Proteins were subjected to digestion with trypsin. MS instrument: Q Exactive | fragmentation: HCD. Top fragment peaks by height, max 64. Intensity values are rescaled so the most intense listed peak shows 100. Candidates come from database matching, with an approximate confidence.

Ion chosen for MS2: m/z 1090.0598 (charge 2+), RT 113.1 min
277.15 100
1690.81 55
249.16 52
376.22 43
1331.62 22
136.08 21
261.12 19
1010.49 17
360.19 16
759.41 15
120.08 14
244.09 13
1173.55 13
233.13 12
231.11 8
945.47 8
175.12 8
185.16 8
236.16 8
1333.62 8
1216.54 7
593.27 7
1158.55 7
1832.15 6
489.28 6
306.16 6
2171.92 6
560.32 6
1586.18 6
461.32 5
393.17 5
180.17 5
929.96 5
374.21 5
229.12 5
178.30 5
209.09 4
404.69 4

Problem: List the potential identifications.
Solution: {"YIVIPYVSAYGYTESLANR": "high, 99%"}

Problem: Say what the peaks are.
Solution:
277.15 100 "b2"
1690.81 55 "y15"
249.16 52 "a2"
376.22 43 "b3"
1331.62 22 "y12"
136.08 21 "Y immonium"
261.12 19 "int. PY"
1010.49 17 "y9"
360.19 16 "int. PYV"
759.41 15 "none"
120.08 14 "none"
244.09 13 "none"
1173.55 13 "y10"
233.13 12 "int. PY-CO"
231.11 8 "none"
945.47 8 "none"
175.12 8 "y1"
185.16 8 "none"
236.16 8 "none"
1333.62 8 "none"
1216.54 7 "none"
593.27 7 "none"
1158.55 7 "none"
1832.15 6 "none"
489.28 6 "none"
306.16 6 "none"
2171.92 6 "none"
560.32 6 "y5"
1586.18 6 "none"
461.32 5 "none"
393.17 5 "none"
180.17 5 "none"
929.96 5 "none"
374.21 5 "int. IPY"
229.12 5 "none"
178.30 5 "none"
209.09 4 "none"
404.69 4 "none"

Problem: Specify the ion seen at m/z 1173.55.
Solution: That peak, m/z 1173.55, is y10: the last 10 residues (YGYTESLANR), charge 1+.

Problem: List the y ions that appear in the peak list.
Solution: y1, y5, y9, y10, y12 and y15.

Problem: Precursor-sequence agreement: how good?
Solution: We calculate m/z 1090.0571, so the error is +2.4 ppm.